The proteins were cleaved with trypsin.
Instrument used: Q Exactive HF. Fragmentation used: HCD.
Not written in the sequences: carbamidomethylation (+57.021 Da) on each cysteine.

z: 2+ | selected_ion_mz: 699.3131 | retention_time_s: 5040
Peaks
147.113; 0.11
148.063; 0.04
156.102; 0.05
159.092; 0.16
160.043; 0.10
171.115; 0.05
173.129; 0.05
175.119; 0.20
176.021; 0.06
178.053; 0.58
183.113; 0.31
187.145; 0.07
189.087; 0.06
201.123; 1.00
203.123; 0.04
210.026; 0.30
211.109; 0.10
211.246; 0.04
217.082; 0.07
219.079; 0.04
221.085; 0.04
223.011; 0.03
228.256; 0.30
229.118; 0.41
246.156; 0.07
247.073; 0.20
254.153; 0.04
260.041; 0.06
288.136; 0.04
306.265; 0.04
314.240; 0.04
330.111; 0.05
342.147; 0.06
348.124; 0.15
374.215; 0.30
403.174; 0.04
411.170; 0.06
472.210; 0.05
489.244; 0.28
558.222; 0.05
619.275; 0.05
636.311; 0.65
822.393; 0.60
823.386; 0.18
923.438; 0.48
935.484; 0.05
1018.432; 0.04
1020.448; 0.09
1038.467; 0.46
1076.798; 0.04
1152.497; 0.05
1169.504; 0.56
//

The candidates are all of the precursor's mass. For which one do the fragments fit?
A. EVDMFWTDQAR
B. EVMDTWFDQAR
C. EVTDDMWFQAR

Option B. Compare the matched b and y ions: 7 for A, 10 for B and 5 for C.

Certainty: confident, 99%
Labelled peaks: {"imm. W": 159.092, "y1": 175.119, "internal DT-CO": 189.087, "a2": 201.123, "b2-H2O": 211.109, "internal DT": 217.082, "internal MD-CO": 219.079, "b2": 229.118, "y2": 246.156, "internal MD": 247.073, "internal TW": 288.136, "internal MDT-H2O": 330.111, "b3-H2O": 342.147, "internal MDT": 348.124, "y3": 374.215, "y4-NH3": 472.210, "y4": 489.244, "b5-H2O": 558.222, "y5": 636.311, "y6": 822.393, "y7": 923.438, "y8-H2O": 1020.448, "y8": 1038.467, "y9": 1169.504}